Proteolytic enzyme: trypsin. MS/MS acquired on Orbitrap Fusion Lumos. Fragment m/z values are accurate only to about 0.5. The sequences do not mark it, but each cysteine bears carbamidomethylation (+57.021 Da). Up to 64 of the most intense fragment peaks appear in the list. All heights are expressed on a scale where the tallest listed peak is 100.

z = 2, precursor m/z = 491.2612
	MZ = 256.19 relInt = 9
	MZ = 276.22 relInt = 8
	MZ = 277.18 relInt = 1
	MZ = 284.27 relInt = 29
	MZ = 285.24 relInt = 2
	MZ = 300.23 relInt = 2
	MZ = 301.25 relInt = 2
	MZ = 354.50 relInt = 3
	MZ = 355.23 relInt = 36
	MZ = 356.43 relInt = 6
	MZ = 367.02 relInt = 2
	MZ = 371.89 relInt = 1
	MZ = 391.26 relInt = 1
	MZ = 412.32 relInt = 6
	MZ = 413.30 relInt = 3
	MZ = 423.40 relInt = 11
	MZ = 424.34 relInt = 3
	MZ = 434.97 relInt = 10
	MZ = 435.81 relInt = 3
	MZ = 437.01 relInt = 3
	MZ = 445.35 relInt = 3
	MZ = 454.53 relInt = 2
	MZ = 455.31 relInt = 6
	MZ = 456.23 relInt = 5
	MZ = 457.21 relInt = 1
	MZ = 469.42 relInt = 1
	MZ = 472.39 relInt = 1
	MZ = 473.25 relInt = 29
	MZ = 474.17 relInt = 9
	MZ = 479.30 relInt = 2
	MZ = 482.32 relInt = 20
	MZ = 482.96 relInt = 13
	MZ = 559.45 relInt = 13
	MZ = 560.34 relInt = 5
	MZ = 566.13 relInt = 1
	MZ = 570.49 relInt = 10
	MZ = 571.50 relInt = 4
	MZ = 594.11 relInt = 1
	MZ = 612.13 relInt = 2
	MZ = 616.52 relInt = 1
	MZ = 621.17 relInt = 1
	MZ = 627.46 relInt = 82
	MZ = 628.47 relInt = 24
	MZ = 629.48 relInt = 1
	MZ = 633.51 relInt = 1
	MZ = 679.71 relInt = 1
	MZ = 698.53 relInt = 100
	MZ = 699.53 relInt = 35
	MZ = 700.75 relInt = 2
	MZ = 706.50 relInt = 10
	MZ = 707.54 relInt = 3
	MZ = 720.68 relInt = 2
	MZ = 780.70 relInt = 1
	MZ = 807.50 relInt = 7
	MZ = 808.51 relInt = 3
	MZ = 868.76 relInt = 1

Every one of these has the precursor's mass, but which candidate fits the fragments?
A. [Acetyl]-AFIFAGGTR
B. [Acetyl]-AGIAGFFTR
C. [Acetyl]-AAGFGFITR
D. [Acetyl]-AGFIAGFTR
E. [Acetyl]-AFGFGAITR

[Acetyl]-AGIAGFFTR, listed as B.

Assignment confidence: 99%
Explained peaks: a3 at 256.19, y2 at 276.22, b3 at 284.27, b4 at 355.23, b5 at 412.32, y3 at 423.40, y3 13C at 424.34, y8++ at 434.97, precursor-H2O++ at 482.32, b6 at 559.45, b6 13C at 560.34, y4 at 570.49, y4 13C at 571.50, y5 at 627.46, y5 13C at 628.47, y6 at 698.53, y6 13C at 699.53, b7 at 706.50, b7 13C at 707.54, b8 at 807.50, b8 13C at 808.51